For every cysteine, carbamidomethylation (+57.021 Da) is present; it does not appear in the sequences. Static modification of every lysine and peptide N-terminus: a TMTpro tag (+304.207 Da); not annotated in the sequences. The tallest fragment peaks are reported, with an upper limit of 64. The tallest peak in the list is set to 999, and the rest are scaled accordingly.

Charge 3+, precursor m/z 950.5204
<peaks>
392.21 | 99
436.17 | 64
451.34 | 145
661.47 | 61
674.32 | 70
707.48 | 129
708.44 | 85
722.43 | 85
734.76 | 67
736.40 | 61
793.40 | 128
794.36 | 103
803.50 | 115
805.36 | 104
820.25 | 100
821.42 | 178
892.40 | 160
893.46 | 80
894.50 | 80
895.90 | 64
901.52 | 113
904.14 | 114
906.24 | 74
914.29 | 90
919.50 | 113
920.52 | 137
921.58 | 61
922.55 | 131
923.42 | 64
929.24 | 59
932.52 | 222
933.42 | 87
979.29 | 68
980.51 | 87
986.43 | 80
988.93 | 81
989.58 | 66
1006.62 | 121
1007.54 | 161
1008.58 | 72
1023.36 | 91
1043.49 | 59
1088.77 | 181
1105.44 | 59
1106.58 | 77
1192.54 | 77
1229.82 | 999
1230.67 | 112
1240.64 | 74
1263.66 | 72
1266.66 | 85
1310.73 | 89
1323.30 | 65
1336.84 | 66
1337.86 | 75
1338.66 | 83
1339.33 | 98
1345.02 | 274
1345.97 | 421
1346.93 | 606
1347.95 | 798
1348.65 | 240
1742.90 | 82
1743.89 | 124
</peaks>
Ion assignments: 805.36 is y8 | 734.76 is y14++ | 904.14 is y17++ +PQL | 932.52 is y18++ +G | 988.93 is y19++ +L | 1088.77 is y21++ +AQ | 1229.82 is y24++ +PGQ | 820.25 is y24+++ | 392.21 is b1 +S | 674.32 is b4 +PGQ | 986.43 is b7 +AQL | 1043.49 is b8 +G | 1023.36 is b17++ | 1338.66 is b24++ | 1266.66 is y12-NH3 | 1240.64 is a10
Potential peptides:
* SPGQAQLGPQLGQPQPRPPPQGGPR: probable
Modifications: only the fixed ones
Precursor error: +0.4 ppm
Share of listed intensity explained: 28%
Bonds covered: 8 of 24
From protein: Synapsin-3 (SYN3, O14994)
Location: 419-443
Taxon: Homo sapiens

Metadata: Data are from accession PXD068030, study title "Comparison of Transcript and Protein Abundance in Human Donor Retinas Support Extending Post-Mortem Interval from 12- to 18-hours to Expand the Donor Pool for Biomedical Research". Sample source (organism): Homo sapiens. Sample conditions: material: retina (macular punch inferior to fovea); mixed in multiplex: post-mortem interval 12 h and 18 h, 7 donors; fraction: high pH fraction 24% acetonitrile. The protease here was trypsin. Mass spectrometer: Orbitrap Eclipse. Fragmentation method: CID. MS2 resolution: low (0.5 m/z tolerance).